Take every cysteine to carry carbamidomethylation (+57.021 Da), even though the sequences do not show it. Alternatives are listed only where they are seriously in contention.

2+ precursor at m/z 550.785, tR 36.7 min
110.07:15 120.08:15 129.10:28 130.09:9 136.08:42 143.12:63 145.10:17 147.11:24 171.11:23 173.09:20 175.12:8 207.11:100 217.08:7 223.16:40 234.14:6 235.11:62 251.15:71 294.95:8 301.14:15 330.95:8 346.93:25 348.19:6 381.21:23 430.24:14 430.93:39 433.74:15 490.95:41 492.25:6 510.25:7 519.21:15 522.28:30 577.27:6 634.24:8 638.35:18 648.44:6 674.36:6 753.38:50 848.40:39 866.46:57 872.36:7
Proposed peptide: AYLDKEFSK
Probability: 0.99
Could also be: -
Mods: none; Chemical formula: C51H77N11O16; Monoisotopic mass: 1099.5550 Da; Bonds covered: 7 of 8; Protein match: GRIP1-associated protein 1 (GRIPAP1, Q4V328); Position in protein: 46-54; Organism: Homo sapiens; Precursor neutral mass: 1099.555 Da; Order not shown by the fragments: A1-Y2
Interpreted peaks: {"120.08": "F immonium", "129.10": "y1-H2O+", "130.09": "y1-NH3+", "136.08": "Y immonium", "147.11": "y1+", "207.11": "a2+", "234.14": "y2+", "235.11": "b2+", "348.19": "b3+", "381.21": "y3+", "433.74": "y7++", "492.25": "y4-H2O+", "510.25": "y4+", "638.35": "y5+", "753.38": "y6+", "866.46": "y7+"}

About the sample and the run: The analysed material came from Homo sapiens. For these spectra the fragmentation method was HCD.